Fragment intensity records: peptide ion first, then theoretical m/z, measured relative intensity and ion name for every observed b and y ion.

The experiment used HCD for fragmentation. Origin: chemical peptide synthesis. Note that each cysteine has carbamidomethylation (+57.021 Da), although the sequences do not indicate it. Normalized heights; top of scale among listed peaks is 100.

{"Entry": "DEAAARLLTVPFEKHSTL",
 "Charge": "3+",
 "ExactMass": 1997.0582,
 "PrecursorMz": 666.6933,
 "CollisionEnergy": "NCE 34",
 "x": [132.102, 233.150, 245.077, 307.648, 316.114, 320.182, 364.190, 387.151, 420.732, 431.227, 457.241, 471.256, 479.753, 529.287, 585.336, 614.289, 714.378, 727.373, 806.464, 840.457, 841.983, 861.446, 877.502, 883.465, 941.505, 958.499, 1040.573, 1057.568, 1158.615],
 "RelativeIntensity": [10, 15, 75, 8, 26, 2, 8, 7, 2, 6, 55, 15, 100, 4, 24, 16, 23, 27, 4, 26, 7, 30, 11, 2, 85, 82, 48, 3, 2],
 "ion": ["y1", "y2", "b2", "b6 2+", "b3", "y3", "b7 2+", "b4", "b8 2+", "y7 2+", "y4", "b9 2+", "y8 2+", "y9 2+", "y5", "b6", "y6", "b7", "y14 2+", "b8", "y15 2+", "y7", "y16 2+", "b16 2+", "b9", "y8", "b10", "y9", "y10"]}

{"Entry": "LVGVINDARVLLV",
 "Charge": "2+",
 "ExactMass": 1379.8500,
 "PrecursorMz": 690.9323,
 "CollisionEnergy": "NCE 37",
 "x": [118.086, 213.160, 231.170, 270.181, 369.250, 469.775, 482.334, 519.309, 599.424, 670.461, 782.441, 785.488, 899.531, 938.542, 1012.615, 1037.610, 1111.683, 1150.694, 1168.705, 1267.773],
 "RelativeIntensity": [4, 82, 15, 100, 16, 4, 1, 2, 5, 71, 10, 14, 49, 17, 69, 6, 7, 7, 75, 4],
 "ion": ["y1", "b2", "y2", "b3", "b4", "b9 2+", "b5", "b10 2+", "y5", "y6", "b8", "y7", "y8", "b9", "y9", "b10", "y10", "b11", "y11", "y12"]}

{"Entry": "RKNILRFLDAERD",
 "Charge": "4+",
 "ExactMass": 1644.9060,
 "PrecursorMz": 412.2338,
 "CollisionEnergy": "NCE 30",
 "x": [256.669, 261.177, 285.203, 290.146, 310.199, 386.237, 391.261, 399.246, 419.188, 464.796, 490.226, 511.257, 512.330, 521.338, 567.799, 578.851, 605.253, 624.341, 681.362, 718.337, 865.405],
 "RelativeIntensity": [6, 5, 19, 15, 4, 16, 13, 24, 35, 14, 55, 28, 5, 12, 100, 38, 35, 52, 4, 4, 4],
 "ion": ["b4 2+", "b6 3+", "b2", "y2", "b7 3+", "b9 3+", "b6 2+", "b3", "y3", "b7 2+", "y4", "y8 2+", "b4", "b8 2+", "y9 2+", "b9 2+", "y5", "y10 2+", "y11 2+", "y6", "y7"]}

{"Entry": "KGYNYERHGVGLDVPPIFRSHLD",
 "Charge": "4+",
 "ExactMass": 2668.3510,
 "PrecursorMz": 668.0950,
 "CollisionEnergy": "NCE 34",
 "x": [134.045, 186.124, 247.129, 349.187, 384.188, 444.240, 492.767, 497.244, 524.752, 541.293, 553.262, 602.797, 627.321, 631.307, 687.849, 733.720, 745.363, 755.336, 774.389, 794.897, 808.417, 887.473, 911.437, 984.526, 1048.496, 1081.579],
 "RelativeIntensity": [4, 2, 8, 2, 1, 1, 18, 13, 2, 46, 4, 9, 3, 9, 6, 1, 100, 1, 12, 33, 9, 6, 1, 29, 1, 9],
 "ion": ["y1", "b2", "y2", "b3", "y3", "y7 2+", "y8 2+", "b13 3+", "b8 2+", "y9 2+", "b9 2+", "b10 2+", "y5", "b11 2+", "b12 2+", "b19 3+", "b13 2+", "b6", "y6", "b14 2+", "b21 3+", "y7", "b7", "y8", "b8", "y9"]}

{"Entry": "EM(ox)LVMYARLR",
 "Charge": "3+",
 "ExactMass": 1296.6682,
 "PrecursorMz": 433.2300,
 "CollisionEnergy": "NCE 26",
 "x": [175.119, 258.174, 277.085, 339.706, 405.226, 454.760, 511.302, 584.820],
 "RelativeIntensity": [2, 2, 3, 10, 56, 56, 100, 3],
 "ion": ["y1", "y4 2+", "b2", "y5 2+", "y6 2+", "y7 2+", "y8 2+", "y9 2+"]}

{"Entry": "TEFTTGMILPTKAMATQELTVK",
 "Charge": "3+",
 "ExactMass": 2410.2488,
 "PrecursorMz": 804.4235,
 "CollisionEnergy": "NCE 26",
 "x": [147.113, 231.098, 378.166, 479.214, 637.283, 709.390, 765.932, 818.462, 822.474, 887.994, 889.499, 916.505, 967.029, 976.479, 1017.552, 1020.539, 1091.087, 1091.577, 1155.608, 1417.772],
 "RelativeIntensity": [5, 54, 10, 5, 3, 37, 16, 6, 15, 14, 7, 46, 49, 5, 65, 6, 100, 88, 5, 18],
 "ion": ["y1", "b2", "b3", "b4", "b6", "y13 2+", "y14 2+", "y7", "y15 2+", "y16 2+", "y8", "y17 2+", "y18 2+", "b18 2+", "y19 2+", "y9", "y20 2+", "y10", "y21 2+", "y13"]}

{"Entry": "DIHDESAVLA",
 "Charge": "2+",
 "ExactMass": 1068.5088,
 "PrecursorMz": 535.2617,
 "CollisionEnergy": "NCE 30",
 "x": [203.139, 366.177, 384.662, 481.204, 589.319, 610.247, 697.279, 768.316, 867.384, 980.468],
 "RelativeIntensity": [58, 9, 5, 6, 2, 16, 12, 76, 100, 2],
 "ion": ["y2", "b3", "b7 2+", "b4", "y6", "b5", "b6", "b7", "b8", "b9"]}

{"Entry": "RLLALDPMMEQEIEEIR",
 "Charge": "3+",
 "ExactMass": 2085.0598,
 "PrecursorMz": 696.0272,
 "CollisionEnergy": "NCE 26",
 "x": [175.119, 270.192, 288.203, 330.190, 341.716, 383.277, 390.242, 394.711, 417.246, 454.314, 455.763, 458.740, 521.283, 523.262, 546.288, 567.398, 585.804, 588.782, 649.833, 659.372, 682.425, 702.828, 714.355, 760.342, 770.897, 779.477, 788.415, 835.418, 899.939, 910.518, 916.473, 1041.558, 1045.516, 1170.601, 1176.557, 1298.660, 1307.597, 1427.702],
 "RelativeIntensity": [26, 1, 20, 3, 4, 4, 51, 1, 24, 8, 8, 7, 11, 3, 53, 24, 13, 11, 8, 59, 100, 25, 32, 3, 5, 18, 53, 5, 3, 92, 43, 29, 38, 16, 22, 3, 2, 4],
 "ion": ["y1", "b2", "y2", "y5 2+", "b6 2+", "b3", "b7 2+", "y6 2+", "y3", "b4", "b8 2+", "y7 2+", "b9 2+", "y8 2+", "y4", "b5", "b10 2+", "y9 2+", "b11 2+", "y5", "b6", "y11 2+", "b12 2+", "y12 2+", "b13 2+", "b7", "y6", "b14 2+", "b15 2+", "b8", "y7", "b9", "y8", "b10", "y9", "b11", "y10", "b12"]}

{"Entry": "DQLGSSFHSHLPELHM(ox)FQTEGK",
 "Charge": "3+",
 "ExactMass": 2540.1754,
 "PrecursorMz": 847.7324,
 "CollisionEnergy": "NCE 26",
 "x": [204.134, 244.093, 666.816, 723.358, 903.933, 993.446, 1064.500, 1093.010, 1149.552, 1209.565, 1332.625],
 "RelativeIntensity": [27, 100, 36, 9, 9, 9, 18, 55, 27, 18, 18],
 "ion": ["y2", "b2", "y11 2+", "y12 2+", "y15 2+", "y8", "y18 2+", "y19 2+", "y20 2+", "b11", "y11"]}

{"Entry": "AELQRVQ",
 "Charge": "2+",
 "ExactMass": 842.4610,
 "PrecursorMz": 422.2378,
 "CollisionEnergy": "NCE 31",
 "x": [147.076, 201.087, 246.145, 322.198, 402.246, 530.305, 598.331, 643.389, 697.399, 772.431],
 "RelativeIntensity": [11, 35, 4, 5, 22, 62, 7, 100, 2, 12],
 "ion": ["y1", "b2", "y2", "y5 2+", "y3", "y4", "b5", "y5", "b6", "y6"]}

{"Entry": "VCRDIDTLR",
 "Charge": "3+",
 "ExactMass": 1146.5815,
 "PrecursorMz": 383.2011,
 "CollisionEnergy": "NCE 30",
 "x": [175.119, 266.121, 288.203, 389.251, 444.749, 504.278, 524.764, 531.234, 617.362, 732.389, 759.345],
 "RelativeIntensity": [14, 8, 6, 27, 9, 20, 100, 11, 4, 4, 2],
 "ion": ["y1", "b4 2+", "y2", "y3", "y7 2+", "y4", "y8 2+", "b4", "y5", "y6", "b6"]}

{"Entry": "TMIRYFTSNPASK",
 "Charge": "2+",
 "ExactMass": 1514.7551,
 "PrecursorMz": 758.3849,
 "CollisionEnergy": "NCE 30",
 "x": [147.113, 233.095, 234.145, 402.235, 502.281, 557.771, 603.310, 606.298, 641.816, 642.341, 665.344, 685.332, 812.412, 913.460, 1000.492, 1014.489, 1114.535, 1282.625, 1369.657],
 "RelativeIntensity": [20, 9, 45, 54, 4, 17, 3, 12, 2, 4, 2, 3, 4, 6, 15, 3, 100, 33, 16],
 "ion": ["y1", "b2", "y2", "y4", "b4", "b9 2+", "y6", "b10 2+", "b11 2+", "y11 2+", "b5", "b12 2+", "b6", "b7", "b8", "y9", "b9", "b11", "b12"]}